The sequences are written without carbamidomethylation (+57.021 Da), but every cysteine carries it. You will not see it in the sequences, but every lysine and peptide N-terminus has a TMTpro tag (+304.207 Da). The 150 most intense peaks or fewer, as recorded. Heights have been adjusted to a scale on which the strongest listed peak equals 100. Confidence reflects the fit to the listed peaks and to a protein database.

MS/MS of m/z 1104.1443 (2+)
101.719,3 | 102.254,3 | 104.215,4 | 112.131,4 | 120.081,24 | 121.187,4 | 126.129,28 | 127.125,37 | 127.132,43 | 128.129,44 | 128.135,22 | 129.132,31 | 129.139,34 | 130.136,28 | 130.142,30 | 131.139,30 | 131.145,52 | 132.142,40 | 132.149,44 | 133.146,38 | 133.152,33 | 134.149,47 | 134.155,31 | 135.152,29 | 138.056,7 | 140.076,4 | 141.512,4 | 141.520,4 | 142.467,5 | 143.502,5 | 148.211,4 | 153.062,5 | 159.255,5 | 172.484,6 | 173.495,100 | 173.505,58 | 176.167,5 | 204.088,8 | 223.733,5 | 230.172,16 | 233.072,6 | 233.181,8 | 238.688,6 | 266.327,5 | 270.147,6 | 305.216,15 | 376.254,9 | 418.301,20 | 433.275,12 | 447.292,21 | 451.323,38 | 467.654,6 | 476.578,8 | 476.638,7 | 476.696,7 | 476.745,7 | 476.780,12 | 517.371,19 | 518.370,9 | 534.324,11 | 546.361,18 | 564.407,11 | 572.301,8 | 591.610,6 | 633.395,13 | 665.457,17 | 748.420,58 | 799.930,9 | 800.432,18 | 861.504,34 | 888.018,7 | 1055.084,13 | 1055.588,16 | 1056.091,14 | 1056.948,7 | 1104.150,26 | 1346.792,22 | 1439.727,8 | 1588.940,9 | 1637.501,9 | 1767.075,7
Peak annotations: 451.323: y1 +K, 564.407: y2 +L, 665.457: y3 +T, 1346.792: y9, 888.018: y13++, 433.275: b1 +Q, 534.324: b2 +T, 633.395: b3 +V, 748.420: b4 +D, 861.504: b5 +I, 1104.150: prec++, 305.216: whole tag, 126.129: reporter ion, 127.125: reporter ion, 127.132: reporter ion, 128.129: reporter ion, 128.135: reporter ion, 129.132: reporter ion, 129.139: reporter ion, 130.136: reporter ion, 130.142: reporter ion, 131.139: reporter ion, 131.145: reporter ion, 132.142: reporter ion, 132.149: reporter ion, 133.146: reporter ion, 133.152: reporter ion, 134.149: reporter ion, 134.155: reporter ion, 135.152: reporter ion
Likeliest peptide: QTVDIPENVEITLK, probability 0.99
Theoretical neutral mass: 2206.2706 Da; Bonds covered: 8 of 13; Neutral mass: 2206.274 Da; Order taken from the database: P6-I11

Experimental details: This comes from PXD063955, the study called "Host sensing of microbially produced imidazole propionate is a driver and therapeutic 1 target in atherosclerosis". Sample source (organism): Mus musculus. The proteins underwent trypsin digestion. MS instrument: Orbitrap Fusion | fragmentation: HCD.